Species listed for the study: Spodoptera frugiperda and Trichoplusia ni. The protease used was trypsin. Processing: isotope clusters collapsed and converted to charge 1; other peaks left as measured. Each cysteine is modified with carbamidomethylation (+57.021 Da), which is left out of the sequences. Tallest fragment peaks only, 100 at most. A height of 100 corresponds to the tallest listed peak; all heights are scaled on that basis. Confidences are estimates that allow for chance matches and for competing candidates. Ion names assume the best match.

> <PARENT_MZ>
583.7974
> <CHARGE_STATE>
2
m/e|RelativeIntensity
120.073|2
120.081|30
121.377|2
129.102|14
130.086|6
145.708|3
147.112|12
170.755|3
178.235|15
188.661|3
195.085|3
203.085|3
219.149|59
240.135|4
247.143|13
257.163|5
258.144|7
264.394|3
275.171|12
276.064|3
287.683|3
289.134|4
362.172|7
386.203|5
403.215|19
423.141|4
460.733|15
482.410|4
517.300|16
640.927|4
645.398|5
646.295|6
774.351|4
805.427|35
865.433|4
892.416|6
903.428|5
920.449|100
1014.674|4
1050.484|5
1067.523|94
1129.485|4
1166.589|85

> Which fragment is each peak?
120.08  immonium F
129.10  y1-H2O
130.09  y1-NH3
147.11  y1
219.15  a2
247.14  b2
257.16  y2-H2O
258.14  y2-NH3
275.17  y2
276.06  int(DC)
289.13  int(CK)
362.17  b3
386.20  y3-H2O
403.22  y6++
460.73  y7++
517.30  y4
645.40  y5
805.43  y6
892.42  b7
903.43  y7-NH3
920.45  y7
1050.48  y8-NH3
1067.52  y8
1166.59  parent

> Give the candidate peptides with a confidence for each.
VFDCKLEQK - 99%

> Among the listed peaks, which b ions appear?
b2, b3 and b7.

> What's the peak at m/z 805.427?
The ion observed at m/z 805.427 is y6. It represents the last 6 residues (CKLEQK), charge 1+.

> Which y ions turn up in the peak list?
y1, y2, y4, y5, y6, y7 and y8.

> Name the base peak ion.
You are looking at y7 at m/z 920.449, which corresponds to the last 7 residues (DCKLEQK), charge 1+.